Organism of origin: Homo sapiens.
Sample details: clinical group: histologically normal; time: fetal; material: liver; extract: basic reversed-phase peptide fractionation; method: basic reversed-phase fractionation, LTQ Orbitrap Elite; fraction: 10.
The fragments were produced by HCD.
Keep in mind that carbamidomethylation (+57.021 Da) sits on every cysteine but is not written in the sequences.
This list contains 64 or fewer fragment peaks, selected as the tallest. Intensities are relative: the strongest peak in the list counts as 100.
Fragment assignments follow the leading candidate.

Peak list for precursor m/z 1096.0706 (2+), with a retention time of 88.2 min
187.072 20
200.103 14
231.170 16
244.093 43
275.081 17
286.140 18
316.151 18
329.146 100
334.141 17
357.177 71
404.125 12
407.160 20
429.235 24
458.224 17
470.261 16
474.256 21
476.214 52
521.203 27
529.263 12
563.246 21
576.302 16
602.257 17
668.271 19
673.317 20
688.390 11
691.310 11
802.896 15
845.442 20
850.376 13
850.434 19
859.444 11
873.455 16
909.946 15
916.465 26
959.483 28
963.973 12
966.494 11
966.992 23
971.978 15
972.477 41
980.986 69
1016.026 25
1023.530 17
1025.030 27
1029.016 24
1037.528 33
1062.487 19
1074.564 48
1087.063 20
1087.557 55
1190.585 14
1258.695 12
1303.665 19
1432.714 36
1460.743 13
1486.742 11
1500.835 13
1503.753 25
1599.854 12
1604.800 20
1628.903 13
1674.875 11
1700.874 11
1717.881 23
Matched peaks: y2 = 231.170, y4 = 474.256, y6 = 688.390, y11 = 1258.695, y13 = 1500.835, y15 = 1628.903, y19²⁺ = 1025.030, b2 = 200.103, b3 = 329.146, b4 = 476.214, b5 = 563.246, b7 = 691.310, b10 = 1062.487, b11 = 1190.585, b12 = 1303.665, b13 = 1432.714, b14 = 1503.753, b15 = 1604.800, b15²⁺ = 802.896, b16 = 1717.881, b16²⁺ = 859.444, b17²⁺ = 916.465, b18²⁺ = 980.986, b19²⁺ = 1037.528, y19-H2O²⁺ = 1016.026, b6-H2O = 602.257, b16-H2O²⁺ = 850.434, b18-H2O²⁺ = 971.978, b18-NH3²⁺ = 972.477, b19-NH3²⁺ = 1029.016, prec-H2O²⁺ = 1087.063, prec-NH3²⁺ = 1087.557, internal-GE = 187.072, internal-NE = 244.093, internal-GEF = 334.141, internal-INE = 357.177, internal-TINE = 458.224, internal-INEL = 470.261
Match: [Carbamyl]-VGEFSGANKEKLEATINELV
Match confidence: confident, 99%
Competing matches: none in contention
Modified residues: carbamylation on the N-terminus
Formula: C95H155N25O34
Matched intensity: 69%
Protein match: Thioredoxin (TXN, P10599)
Taxon: Homo sapiens
Precursor neutral mass: 2190.127 Da
Order taken from the database: G6-A7, N8-K9